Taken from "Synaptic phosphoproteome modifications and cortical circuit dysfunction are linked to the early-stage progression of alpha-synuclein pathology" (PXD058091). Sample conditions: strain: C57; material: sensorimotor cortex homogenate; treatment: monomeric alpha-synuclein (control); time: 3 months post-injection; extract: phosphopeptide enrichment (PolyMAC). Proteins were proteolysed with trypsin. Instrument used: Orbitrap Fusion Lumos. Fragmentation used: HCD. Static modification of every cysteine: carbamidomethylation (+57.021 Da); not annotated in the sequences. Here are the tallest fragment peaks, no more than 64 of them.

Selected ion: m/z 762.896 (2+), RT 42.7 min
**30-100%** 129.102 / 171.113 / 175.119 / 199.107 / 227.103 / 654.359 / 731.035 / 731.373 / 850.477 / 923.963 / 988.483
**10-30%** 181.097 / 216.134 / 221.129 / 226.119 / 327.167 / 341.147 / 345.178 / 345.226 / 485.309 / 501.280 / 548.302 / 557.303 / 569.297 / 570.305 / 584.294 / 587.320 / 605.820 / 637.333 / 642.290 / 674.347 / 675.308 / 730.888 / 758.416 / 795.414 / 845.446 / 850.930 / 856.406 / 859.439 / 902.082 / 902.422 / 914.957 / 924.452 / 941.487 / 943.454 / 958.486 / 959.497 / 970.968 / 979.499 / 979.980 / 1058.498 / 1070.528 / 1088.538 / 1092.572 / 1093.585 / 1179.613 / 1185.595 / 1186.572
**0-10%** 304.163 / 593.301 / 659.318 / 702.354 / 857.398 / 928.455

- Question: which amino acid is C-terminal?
  Arginine (R).

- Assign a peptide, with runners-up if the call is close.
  {"PTFSNQPVPPDAVR": "99%"}

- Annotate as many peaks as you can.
  850.477 y8 | 654.359 y6 | 175.119 y1 | 171.113 a2 | 199.107 b2 | 345.226 y3 | 181.097 b2-H2O | 1093.585 y10 M+1 | 1179.613 y11 | 557.303 y5 | 1092.572 y10 | 637.333 y6-NH3 | 675.308 b6